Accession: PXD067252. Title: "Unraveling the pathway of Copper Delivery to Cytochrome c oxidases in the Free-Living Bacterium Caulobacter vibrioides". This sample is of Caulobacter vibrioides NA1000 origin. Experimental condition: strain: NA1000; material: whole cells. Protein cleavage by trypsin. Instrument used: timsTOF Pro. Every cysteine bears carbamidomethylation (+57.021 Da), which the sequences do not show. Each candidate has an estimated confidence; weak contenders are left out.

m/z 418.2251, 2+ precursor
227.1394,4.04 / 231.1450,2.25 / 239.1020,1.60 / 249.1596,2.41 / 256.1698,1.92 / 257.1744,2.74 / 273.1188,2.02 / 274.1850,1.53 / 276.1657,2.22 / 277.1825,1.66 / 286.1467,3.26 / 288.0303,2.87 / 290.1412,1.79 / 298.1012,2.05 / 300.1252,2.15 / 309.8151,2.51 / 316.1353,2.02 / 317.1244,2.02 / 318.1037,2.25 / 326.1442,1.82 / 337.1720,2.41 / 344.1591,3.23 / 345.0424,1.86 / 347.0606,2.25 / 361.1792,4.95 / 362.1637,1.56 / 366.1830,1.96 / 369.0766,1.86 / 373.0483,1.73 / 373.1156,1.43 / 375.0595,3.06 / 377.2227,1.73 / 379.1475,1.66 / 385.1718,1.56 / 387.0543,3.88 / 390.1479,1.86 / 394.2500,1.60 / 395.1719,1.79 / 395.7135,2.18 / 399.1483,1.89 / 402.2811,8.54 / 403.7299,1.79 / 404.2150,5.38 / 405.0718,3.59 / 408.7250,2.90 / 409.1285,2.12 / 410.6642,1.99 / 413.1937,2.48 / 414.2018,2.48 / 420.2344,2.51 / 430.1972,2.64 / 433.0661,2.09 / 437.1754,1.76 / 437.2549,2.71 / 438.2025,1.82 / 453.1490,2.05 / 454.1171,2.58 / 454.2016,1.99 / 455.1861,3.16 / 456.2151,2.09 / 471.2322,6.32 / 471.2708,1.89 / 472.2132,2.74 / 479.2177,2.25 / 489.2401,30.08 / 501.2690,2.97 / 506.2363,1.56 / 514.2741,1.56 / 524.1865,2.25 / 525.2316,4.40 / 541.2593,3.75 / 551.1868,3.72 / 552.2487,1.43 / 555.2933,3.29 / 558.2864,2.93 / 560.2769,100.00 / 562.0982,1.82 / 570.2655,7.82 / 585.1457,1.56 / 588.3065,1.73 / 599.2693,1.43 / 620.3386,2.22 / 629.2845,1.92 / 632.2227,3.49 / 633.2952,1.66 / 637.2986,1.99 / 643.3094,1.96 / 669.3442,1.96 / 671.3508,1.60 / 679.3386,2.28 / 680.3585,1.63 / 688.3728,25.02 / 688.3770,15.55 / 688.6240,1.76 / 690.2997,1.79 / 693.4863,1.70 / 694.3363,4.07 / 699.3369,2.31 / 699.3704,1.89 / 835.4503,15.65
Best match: FKAQADR [99%]
Modified residues: none
Molecular formula: C36H58N12O11
Cleavages seen: 5 of 6
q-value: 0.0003
Protein match: Zinc metalloprotease (CCNA_03619, A0A0H3CCN8)
Taxon: Caulobacter vibrioides
Order not fixed by the main ion series: D6-R7
Matched peaks: y2-NH3 (273.1188), b2 (276.1657), y2 (290.1412), y3-NH3 (344.1591), y3 (361.1792), y4-H2O (471.2322), y4-NH3 (472.2132), y4 (489.2401), y5 (560.2769), b6-H2O (643.3094), y6-NH3 (671.3508), y6 (688.3728)